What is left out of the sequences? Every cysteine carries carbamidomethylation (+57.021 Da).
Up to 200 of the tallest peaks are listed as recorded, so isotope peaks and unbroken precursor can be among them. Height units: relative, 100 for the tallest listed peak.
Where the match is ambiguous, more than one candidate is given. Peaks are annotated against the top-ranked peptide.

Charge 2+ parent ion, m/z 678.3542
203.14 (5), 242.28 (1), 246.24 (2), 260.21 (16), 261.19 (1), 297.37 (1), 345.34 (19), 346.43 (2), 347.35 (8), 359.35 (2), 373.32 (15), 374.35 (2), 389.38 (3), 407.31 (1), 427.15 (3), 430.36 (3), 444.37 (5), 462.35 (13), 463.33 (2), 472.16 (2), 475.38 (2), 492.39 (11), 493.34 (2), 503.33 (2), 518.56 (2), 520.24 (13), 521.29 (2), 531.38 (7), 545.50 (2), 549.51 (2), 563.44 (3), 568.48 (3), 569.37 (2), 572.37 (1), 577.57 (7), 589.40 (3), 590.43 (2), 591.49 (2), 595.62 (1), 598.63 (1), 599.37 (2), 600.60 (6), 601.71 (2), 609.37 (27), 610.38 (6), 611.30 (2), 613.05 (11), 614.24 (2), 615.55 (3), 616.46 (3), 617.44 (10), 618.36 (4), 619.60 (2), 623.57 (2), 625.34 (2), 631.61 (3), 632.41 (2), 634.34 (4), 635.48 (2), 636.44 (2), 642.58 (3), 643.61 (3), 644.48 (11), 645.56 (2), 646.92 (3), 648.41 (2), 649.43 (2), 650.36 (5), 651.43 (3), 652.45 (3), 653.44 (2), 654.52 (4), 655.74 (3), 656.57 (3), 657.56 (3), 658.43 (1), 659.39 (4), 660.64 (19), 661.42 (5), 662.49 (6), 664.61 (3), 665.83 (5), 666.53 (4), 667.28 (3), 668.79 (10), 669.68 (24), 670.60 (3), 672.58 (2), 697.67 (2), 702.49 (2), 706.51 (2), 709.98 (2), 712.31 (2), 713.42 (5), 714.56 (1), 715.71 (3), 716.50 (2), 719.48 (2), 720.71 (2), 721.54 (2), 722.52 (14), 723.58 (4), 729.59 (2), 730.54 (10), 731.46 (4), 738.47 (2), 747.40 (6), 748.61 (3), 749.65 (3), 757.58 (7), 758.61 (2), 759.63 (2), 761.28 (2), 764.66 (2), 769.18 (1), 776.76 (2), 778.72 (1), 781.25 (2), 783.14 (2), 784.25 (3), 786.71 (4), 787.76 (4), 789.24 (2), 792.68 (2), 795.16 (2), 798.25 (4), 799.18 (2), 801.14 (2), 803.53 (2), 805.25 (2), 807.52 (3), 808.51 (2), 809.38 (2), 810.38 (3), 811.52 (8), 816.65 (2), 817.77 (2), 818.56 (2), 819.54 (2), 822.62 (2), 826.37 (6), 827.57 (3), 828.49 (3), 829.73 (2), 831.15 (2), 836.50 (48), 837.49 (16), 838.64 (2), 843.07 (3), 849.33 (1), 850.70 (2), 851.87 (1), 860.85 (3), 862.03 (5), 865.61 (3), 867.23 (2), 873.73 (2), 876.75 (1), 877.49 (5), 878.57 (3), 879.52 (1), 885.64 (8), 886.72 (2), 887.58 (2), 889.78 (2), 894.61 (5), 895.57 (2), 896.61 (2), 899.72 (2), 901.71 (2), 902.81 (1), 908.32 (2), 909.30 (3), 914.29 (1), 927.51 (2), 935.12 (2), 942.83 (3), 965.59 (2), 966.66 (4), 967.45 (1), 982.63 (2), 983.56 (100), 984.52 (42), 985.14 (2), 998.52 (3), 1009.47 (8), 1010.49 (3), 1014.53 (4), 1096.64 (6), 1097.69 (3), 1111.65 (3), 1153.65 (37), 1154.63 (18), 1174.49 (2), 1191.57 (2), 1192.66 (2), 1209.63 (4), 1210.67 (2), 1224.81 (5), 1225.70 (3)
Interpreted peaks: y3 (347.35); y4 (462.35); y5 (609.37); y6 (722.52); y7 (836.50); y8 (983.56); y10 (1153.65); y11^2 (613.05); b2 (203.14); b4 (373.32); b5 (520.24); b6 (634.34); b7 (747.40); b8 (894.61); b9 (1009.47); b11 (1209.63); b6-NH3 (617.44); b7-NH3 (730.54); b8-NH3 (877.49); a4 (345.34); y2 or b3 (260.21); a5 or y8^2 (492.39); prec-H2O^2 (669.68); b4+i (374.35); y4+i (463.33); b5+i (521.29); y5+i (610.38); b6-NH3+i (618.36); b6+i (635.48); y6+i (723.58); b7-NH3+i (731.46); y7+i (837.49); b8-NH3+i (878.57); b8+i (895.57); y8+i (984.52); b9+i (1010.49); y10+i (1154.63); b11+i (1210.67)
Best candidate: MAGLFNLFDSIK
Posterior probability: 0.99
Modified residues: none
Chemical formula: C63H98N14O17S
Theoretical neutral mass: 1354.6955 Da
Cleavages seen: 9 of 11
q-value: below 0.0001
Observed mass: 1354.694 Da
Residues whose order the peaks leave open: G3-L4, S10-I11

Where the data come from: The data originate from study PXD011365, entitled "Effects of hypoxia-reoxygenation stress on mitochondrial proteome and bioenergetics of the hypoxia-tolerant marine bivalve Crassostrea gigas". The sample derives from Magallana gigas. Sample conditions: material: gill mitochondria; extract: phosphoprotein-enriched mitochondrial proteins. Peptides were generated by digestion with trypsin. Expect fragment mass errors of up to 0.5 m/z.